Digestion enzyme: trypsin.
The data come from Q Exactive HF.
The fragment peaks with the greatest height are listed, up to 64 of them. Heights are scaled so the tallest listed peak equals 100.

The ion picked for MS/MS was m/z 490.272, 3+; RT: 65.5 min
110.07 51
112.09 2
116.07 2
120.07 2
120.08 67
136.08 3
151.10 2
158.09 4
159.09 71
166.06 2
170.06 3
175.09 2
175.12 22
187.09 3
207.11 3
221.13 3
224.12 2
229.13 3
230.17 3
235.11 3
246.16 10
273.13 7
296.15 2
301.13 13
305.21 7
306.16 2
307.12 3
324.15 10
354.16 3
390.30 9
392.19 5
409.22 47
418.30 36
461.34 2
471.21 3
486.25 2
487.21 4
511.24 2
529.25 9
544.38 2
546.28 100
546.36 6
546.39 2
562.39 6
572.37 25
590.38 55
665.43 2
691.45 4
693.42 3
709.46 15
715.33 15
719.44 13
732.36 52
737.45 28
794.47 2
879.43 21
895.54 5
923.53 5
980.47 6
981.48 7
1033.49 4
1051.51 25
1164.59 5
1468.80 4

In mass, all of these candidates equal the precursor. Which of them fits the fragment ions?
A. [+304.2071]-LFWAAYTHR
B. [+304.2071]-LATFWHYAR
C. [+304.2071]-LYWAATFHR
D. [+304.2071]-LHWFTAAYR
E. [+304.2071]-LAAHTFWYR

Choice B, [+304.2071]-LATFWHYAR.

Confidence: confident
Ion assignments: 110.07: H immonium, 112.09: R-NH3 immonium, 120.08: F immonium, 136.08: Y immonium, 158.09: y1-NH3, 159.09: W immonium, 175.12: y1, 207.11: internal YA-CO, 229.13: y2-NH3, 235.11: internal YA, 246.16: y2, 273.13: internal HY-CO, 296.15: internal WH-CO, 301.13: internal HY, 305.21: tag ion, 324.15: internal WH, 390.30: a1, 392.19: y3-NH3, 409.22: y3, 418.30: b1, 461.34: a2, 471.21: internal FWH, 487.21: internal WHY, 529.25: y4-NH3, 546.28: y4, 562.39: a3, 572.37: b3-H2O, 590.38: b3, 709.46: a4, 715.33: y5-NH3, 719.44: b4-H2O, 732.36: y5, 737.45: b4, 879.43: y6, 895.54: a5, 923.53: b5, 980.47: y7, 981.48: y7 13C, 1033.49: y8-H2O, 1051.51: y8, 1468.80: p